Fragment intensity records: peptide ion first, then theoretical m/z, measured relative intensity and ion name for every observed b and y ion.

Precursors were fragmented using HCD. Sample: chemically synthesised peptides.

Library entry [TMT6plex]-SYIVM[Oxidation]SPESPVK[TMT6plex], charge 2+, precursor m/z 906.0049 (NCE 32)
317.202  36 <b1>;
376.276  75 <y1>;
443.266  3 <y6++>;
475.344  3 <y2>;
480.266  73 <b2>;
572.397  80 <y3>;
593.350  100 <b3>;
659.429  51 <y4>;
692.418  86 <b4>;
788.472  4 <y5>;
839.453  20 <b5>;
885.524  92 <y6>;
926.485  20 <b6>;
972.556  51 <y7>;
1119.592  11 <y8>;
1152.581  6 <b8>;
1218.660  14 <y9>;
1239.613  8 <b9>;
1331.744  4 <y10>;
1435.734  4 <b11>;
1494.807  3 <y11>

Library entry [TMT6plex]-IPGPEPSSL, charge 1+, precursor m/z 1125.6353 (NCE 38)
132.102  1 <y1>;
219.134  10 <y2>;
306.166  9 <y3>;
343.254  100 <b1>;
403.219  100 <y4>;
440.307  7 <b2>;
497.328  13 <b3>;
532.261  2 <y5>;
629.314  11 <y6>;
686.336  7 <y7>;
723.424  7 <b5>;
783.388  45 <y8>

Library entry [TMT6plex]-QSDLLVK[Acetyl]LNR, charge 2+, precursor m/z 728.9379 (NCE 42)
175.119  100 <y1>;
289.162  20 <y2>;
358.229  53 <b1>;
402.246  18 <y3>;
445.261  12 <b2>;
560.288  97 <b3>;
572.352  13 <y4>;
671.420  8 <y5>;
673.372  50 <b4>;
784.504  5 <y6>;
786.456  44 <b5>;
885.524  18 <b6>;
897.588  22 <y7>;
1012.615  3 <y8>;
1055.630  3 <b7>;
1099.647  5 <y9>

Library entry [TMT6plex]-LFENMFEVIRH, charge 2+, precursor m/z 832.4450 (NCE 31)
156.077  35 <y1>;
312.178  9 <y2>;
343.254  53 <b1>;
425.262  5 <y3>;
490.323  20 <b2>;
524.330  18 <y4>;
619.365  18 <b3>;
653.373  3 <y5>;
733.408  11 <b4>;
754.910  100 <b10++>;
800.441  16 <y6>;
864.449  17 <b5>;
931.482  6 <y7>;
1011.517  9 <b6>;
1045.525  14 <y8>;
1140.560  28 <b7>;
1174.567  13 <y9>;
1239.628  17 <b8>;
1321.636  31 <y10>;
1352.712  11 <b9>

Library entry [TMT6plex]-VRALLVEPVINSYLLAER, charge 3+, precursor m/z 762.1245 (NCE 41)
175.119  47 <y1>;
243.174  6 <b2++>;
278.692  7 <b3++>;
304.162  5 <y2>;
329.239  4 <b1>;
335.234  18 <b4++>;
375.199  12 <y3>;
391.776  42 <b5++>;
441.310  38 <b6++>;
485.340  6 <b2>;
488.283  18 <y4>;
505.832  82 <b7++>;
554.358  100 <b8++>;
556.377  2 <b3>;
601.367  18 <y5>;
603.892  28 <b9++>;
660.434  8 <b10++>;
669.461  10 <b4>;
717.456  6 <b11++>;
760.972  3 <b12++>;
764.430  14 <y6>;
782.545  26 <b5>;
851.462  22 <y7>;
881.613  15 <b6>;
965.505  36 <y8>;
1010.656  29 <b7>;
1078.589  29 <y9>;
1107.709  2 <b8>;
1177.658  7 <y10>;
1206.777  5 <b9>;
1274.710  14 <y11>;
1403.753  2 <y12>

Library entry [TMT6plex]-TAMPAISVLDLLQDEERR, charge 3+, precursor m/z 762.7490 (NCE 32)
175.119  22 <y1>;
295.156  56 <y4++>;
331.218  33 <b1>;
402.255  11 <b2>;
529.783  100 <y8++>;
533.295  33 <b3>;
701.385  33 <b5>;
814.469  22 <b6>;
877.476  22 <y15++>;
901.501  11 <b7>;
978.515  22 <y17++>;
1056.564  11 <b17++>;
1228.681  22 <b10>

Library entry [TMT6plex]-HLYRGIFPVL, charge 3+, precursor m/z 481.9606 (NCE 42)
132.102  34 <y1>;
184.118  2 <b1++>;
231.170  3 <y2>;
367.229  20 <b1>;
400.242  21 <b4++>;
428.753  56 <b5++>;
480.313  12 <b2>;
485.295  100 <b6++>;
558.829  72 <b7++>;
607.356  11 <b8++>;
643.377  8 <b3>;
856.499  3 <b5>;
969.583  8 <b6>;
1116.652  3 <b7>

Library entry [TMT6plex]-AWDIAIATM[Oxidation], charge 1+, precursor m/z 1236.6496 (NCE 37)
166.053  2 <y1>;
301.207  15 <b1>;
487.287  8 <b2>;
602.314  100 <b3>;
715.398  38 <b4>;
786.435  53 <b5>;
899.519  13 <b6>;
970.556  6 <b7>;
1071.604  1 <b8>

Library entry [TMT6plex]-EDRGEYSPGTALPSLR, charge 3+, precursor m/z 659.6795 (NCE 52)
175.119  100 <y1>;
236.648  2 <y4++>;
288.203  13 <y2>;
315.674  14 <b3++>;
344.185  4 <b4++>;
359.213  28 <b1>;
375.235  8 <y3>;
408.706  25 <b5++>;
456.269  9 <y9++>;
472.288  44 <y4>;
474.240  45 <b2>;
490.238  6 <b6++>;
533.754  14 <b7++>;
582.280  2 <b8++>;
585.372  6 <y5>;
610.791  14 <b9++>;
630.341  3 <b3>;
656.409  7 <y6>;
661.315  9 <b10++>;
757.457  2 <y7>;
814.478  10 <y8>;
816.405  4 <b5>;
911.531  7 <y9>;
979.468  3 <b6>;
1220.574  2 <b9>

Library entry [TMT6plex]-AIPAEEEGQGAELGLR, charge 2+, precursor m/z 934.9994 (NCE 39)
175.119  11 <y1>;
288.203  1 <y2>;
301.207  100 <b1>;
345.224  3 <y3>;
414.291  47 <b2>;
458.309  13 <y4>;
582.381  3 <b4>;
587.351  1 <y5>;
658.388  1 <y6>;
711.424  4 <b5>;
715.410  3 <y7>;
840.466  3 <b6>;
843.468  1 <y8>;
900.490  9 <y9>;
969.509  2 <b7>;
1029.532  4 <y10>;
1158.575  4 <y11>;
1287.618  2 <y12>;
1358.655  2 <y13>;
1455.707  19 <y14>;
1568.792  2 <y15>

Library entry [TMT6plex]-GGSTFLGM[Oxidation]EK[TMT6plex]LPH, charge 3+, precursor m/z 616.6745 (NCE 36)
156.077  58 <y1>;
253.130  100 <y2>;
287.192  3 <b1>;
344.213  2 <b2>;
362.239  3 <y4++>;
366.214  5 <y3>;
426.761  3 <y5++>;
431.245  6 <b3>;
500.278  1 <y6++>;
528.789  3 <y7++>;
532.293  43 <b4>;
585.331  2 <y8++>;
679.361  73 <b5>;
723.471  7 <y4>;
741.905  31 <b10++>;
792.445  20 <b6>;
798.447  18 <b11++>;
849.467  18 <b7>;
852.514  4 <y5>;
996.502  1 <b8>;
1056.571  2 <y7>;
1125.545  1 <b9>